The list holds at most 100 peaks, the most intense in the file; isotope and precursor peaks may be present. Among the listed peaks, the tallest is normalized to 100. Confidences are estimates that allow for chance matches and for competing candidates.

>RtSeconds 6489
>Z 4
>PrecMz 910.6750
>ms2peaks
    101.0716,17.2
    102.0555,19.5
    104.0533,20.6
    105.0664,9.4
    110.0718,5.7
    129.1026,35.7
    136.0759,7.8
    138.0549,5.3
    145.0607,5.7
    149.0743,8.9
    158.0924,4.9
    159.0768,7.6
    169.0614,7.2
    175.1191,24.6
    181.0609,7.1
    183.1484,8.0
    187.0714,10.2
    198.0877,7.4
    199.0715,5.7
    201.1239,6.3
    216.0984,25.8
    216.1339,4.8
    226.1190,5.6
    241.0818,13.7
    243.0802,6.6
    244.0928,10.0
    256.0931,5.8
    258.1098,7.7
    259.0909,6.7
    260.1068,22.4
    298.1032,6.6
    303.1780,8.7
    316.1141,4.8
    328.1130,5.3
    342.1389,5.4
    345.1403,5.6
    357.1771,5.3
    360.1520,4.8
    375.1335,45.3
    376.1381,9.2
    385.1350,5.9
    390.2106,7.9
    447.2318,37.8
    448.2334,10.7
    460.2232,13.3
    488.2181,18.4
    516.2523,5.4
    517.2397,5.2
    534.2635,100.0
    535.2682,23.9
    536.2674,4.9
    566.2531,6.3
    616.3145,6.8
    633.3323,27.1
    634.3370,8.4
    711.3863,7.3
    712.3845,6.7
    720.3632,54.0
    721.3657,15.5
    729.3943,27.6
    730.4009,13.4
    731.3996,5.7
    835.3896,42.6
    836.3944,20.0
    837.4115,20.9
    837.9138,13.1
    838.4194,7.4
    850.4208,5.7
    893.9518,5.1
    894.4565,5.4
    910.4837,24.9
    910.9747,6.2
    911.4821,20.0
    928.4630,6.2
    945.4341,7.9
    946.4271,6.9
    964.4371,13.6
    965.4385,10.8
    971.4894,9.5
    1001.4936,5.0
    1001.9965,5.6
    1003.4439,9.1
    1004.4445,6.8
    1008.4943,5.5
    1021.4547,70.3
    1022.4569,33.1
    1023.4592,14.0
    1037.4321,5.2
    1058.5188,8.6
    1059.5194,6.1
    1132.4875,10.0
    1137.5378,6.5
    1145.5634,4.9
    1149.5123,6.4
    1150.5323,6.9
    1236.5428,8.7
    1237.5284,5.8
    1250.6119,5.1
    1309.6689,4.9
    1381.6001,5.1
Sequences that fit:
* MQDIKLPLSKGTMDDISQEEGSSQGEDSVSGSQR (near certain)
Monoisotopic mass: 3638.6676 Da; Precursor error: +0.9 ppm; Explained intensity: 79%; Cleavages seen: 19 of 33; Neutral mass: 3638.671 Da; Order taken from the database: M1-Q2, P7-D15, S17-S22
Annotation:
175.12  y1
303.18  y2
390.21  y3
447.23  y4
534.26  y5
633.33  y6
720.36  y7
835.39  y8
964.44  y9
1021.45  y10
1149.51  y11
1236.54  y12
260.11  b2
375.13  b3
488.22  b4
616.31  b5
729.39  b6
837.41  b15++
893.95  b16++
158.09  y1-NH3
516.25  y5-H2O
517.24  y5-NH3
1003.44  y10-H2O
1132.49  y11-NH3
566.25  y11-H2O++
243.08  b2-NH3
711.39  b6-H2O
928.46  b17-H2O++
460.22  a4
145.06  internal-GS
159.08  internal-GT
169.06  internal-EG-H2O
187.07  internal-EG
198.09  internal-SQ-H2O
201.12  internal-LS
216.10  internal-SQ
216.13  internal-SK
241.08  internal-EE-H2O
244.09  internal-QD
258.11  internal-QE
259.09  internal-EE
298.10  internal-EEG-H2O
316.11  internal-EEG
345.14  internal-SQE
357.18  internal-QDI
360.15  internal-GSSQ
101.07  imm Q
102.06  imm E
104.05  imm M
376.14  b3 iso1
448.23  y4 iso1
535.27  y5 iso1
536.27  y5 iso2
634.34  y6 iso1
712.38  b6-H2O iso1
721.37  y7 iso1
730.40  b6 iso1
731.40  b6 iso2
836.39  y8 iso1
837.91  b15++ iso1
838.42  b15++ iso2
894.46  b16++ iso1
965.44  y9 iso1
1004.44  y10-H2O iso1
1022.46  y10 iso1
1023.46  y10 iso2

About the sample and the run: This sample is of Homo sapiens origin. The protein sample was treated with trypsin for digestion. Ion dissociation was performed by HCD.